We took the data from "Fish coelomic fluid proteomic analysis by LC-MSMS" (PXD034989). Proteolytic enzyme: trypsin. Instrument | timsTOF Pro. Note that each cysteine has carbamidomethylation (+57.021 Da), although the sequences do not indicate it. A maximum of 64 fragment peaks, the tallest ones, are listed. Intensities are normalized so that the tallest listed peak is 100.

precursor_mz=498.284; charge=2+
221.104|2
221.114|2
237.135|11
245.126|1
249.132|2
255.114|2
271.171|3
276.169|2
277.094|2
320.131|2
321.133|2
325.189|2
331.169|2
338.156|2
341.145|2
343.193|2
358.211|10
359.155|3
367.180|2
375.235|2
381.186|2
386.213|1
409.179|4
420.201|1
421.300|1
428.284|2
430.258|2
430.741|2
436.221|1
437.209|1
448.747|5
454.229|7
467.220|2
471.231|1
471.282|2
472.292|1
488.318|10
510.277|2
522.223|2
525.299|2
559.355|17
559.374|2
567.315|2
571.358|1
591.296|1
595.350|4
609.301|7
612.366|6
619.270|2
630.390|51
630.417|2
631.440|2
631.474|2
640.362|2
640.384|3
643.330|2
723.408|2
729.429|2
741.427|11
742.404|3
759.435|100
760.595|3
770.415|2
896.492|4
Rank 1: VHEAAISLR
Confidence in the match: 99%
Modified residues: none
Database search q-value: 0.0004
Neutral mass: 994.553 Da
Assignments: 237.135 -> b2+; 358.211 -> y3-NH3+; 375.235 -> y3+; 409.179 -> int HEAA; 437.209 -> b4+; 448.747 -> y8++; 488.318 -> y4+; 559.355 -> y5+; 630.390 -> y6+; 741.427 -> y7-H2O+; 742.404 -> y7-NH3+; 759.435 -> y7+; 896.492 -> y8+